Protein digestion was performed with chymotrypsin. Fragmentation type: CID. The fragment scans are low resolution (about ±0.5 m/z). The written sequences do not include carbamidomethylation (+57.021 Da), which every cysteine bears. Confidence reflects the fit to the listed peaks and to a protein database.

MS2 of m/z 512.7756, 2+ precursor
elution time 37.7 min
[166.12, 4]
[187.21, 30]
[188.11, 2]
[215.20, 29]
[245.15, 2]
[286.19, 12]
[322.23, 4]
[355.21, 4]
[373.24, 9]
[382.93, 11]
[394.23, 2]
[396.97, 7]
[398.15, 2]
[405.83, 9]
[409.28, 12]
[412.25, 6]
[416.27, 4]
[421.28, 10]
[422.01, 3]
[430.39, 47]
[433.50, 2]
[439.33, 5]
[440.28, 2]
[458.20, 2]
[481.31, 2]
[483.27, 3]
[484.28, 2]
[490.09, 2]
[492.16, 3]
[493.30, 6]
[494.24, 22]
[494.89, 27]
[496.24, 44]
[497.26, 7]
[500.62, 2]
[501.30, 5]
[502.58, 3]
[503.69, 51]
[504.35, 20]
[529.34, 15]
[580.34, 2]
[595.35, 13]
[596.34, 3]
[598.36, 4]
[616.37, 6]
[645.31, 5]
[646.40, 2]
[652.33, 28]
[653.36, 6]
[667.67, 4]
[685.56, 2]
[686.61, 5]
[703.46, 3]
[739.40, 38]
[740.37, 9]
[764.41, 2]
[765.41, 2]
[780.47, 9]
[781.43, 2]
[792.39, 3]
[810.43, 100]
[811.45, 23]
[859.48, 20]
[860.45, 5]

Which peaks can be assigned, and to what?
166.12 -> y1 | 322.23 -> y2 | 409.28 -> y3 | 496.24 -> y4 | 595.35 -> y5 | 652.33 -> y6 | 739.40 -> y7 | 810.43 -> y8 | 405.83 -> y8(2+) | 215.20 -> b2 | 286.19 -> b3 | 373.24 -> b4 | 529.34 -> b6 | 616.37 -> b7 | 703.46 -> b8 | 859.48 -> b9 | 792.39 -> y8-18 | 355.21 -> b4-18 | 412.25 -> b5-18 | 598.36 -> b7-18 | 187.21 -> a2 | 501.30 -> a6 | 430.39 -> b5 or b9(2+) | 503.69 -> parent-18(2+) | 497.26 -> y4 iso1 | 596.34 -> y5 iso1 | 653.36 -> y6 iso1 | 740.37 -> y7 iso1 | 811.45 -> y8 iso1 | 860.45 -> b9 iso1

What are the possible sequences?
1. TLASGVSSRF	99%